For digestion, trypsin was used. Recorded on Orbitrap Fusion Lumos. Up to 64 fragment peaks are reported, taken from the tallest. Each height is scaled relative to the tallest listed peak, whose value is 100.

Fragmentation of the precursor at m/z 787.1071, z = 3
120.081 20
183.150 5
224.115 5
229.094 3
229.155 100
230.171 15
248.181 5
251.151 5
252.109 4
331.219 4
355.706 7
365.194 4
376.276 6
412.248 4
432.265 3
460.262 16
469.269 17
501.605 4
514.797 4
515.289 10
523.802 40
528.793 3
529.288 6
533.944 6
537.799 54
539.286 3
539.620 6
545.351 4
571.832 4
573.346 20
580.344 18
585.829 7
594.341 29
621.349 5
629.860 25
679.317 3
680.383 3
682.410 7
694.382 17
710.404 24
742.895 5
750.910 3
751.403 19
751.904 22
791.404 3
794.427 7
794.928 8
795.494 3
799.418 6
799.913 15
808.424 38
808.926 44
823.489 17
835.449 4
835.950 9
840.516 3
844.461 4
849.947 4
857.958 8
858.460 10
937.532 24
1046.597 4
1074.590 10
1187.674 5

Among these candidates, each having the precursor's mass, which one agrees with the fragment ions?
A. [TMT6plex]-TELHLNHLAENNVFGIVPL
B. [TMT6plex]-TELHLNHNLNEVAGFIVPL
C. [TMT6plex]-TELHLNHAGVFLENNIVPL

The answer is A. How many b and y ions match? 19 for A, 13 for B and 12 for C.

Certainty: 99%
Peak labels: 120.081 [immonium F], 224.115 [NH-CO internal], 229.094 [NN internal], 229.155 [y2], 230.171 [intact tag], 251.151 [LH internal], 252.109 [NH internal], 331.219 [b1], 355.706 [b4 2+], 365.194 [HLN internal], 412.248 [b5 2+], 432.265 [a2], 460.262 [b2], 469.269 [b6 2+], 528.793 [b7-H2O 2+], 529.288 [b7-NH3 2+], 537.799 [b7 2+], 545.351 [a3], 573.346 [b3], 585.829 [b8-NH3 2+], 594.341 [b8 2+], 621.349 [b9-NH3 2+], 629.860 [b9 2+], 682.410 [a4], 694.382 [b10 2+], 710.404 [b4], 742.895 [b11-NH3 2+], 751.403 [b11 2+], 751.904 [b11 2+ isotope], 795.494 [a5], 799.418 [b12-H2O 2+], 799.913 [b12-NH3 2+], 808.424 [b12 2+], 808.926 [b12 2+ isotope], 823.489 [b5], 857.958 [b13 2+], 858.460 [b13 2+ isotope], 937.532 [b6], 1046.597 [a7], 1074.590 [b7], 1187.674 [b8]